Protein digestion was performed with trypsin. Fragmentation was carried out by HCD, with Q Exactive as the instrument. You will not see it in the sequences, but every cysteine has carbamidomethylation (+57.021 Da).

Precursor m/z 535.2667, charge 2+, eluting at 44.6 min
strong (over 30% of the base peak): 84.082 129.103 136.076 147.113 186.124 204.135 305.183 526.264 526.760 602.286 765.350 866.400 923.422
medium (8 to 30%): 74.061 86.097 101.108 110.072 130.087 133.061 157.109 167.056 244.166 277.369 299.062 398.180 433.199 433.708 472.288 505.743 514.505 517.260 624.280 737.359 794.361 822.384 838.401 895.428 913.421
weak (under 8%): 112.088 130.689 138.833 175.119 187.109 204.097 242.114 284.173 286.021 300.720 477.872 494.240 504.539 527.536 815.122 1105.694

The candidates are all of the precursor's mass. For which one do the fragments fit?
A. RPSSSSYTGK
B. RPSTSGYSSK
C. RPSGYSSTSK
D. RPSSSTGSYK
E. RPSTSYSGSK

A: RPSSSSYTGK. b and y ion matches: 9 for A, 3 for B, 3 for C, 3 for D and 3 for E.

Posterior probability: 0.99
Peak annotations:
74.061 imm T
84.082 imm K-NH3
101.108 imm K
112.088 imm R-NH3
129.103 y1-H2O
130.087 y1-NH3
136.076 imm Y
147.113 y1
186.124 y2-H2O
187.109 y2-NH3
204.135 y2
305.183 y3
433.708 b8++
526.264 precursor-H2O++
526.760 precursor-NH3++
602.286 b6
737.359 a7
765.350 b7
838.401 a8
866.400 b8
895.428 y9-H2O
913.421 y9
923.422 b9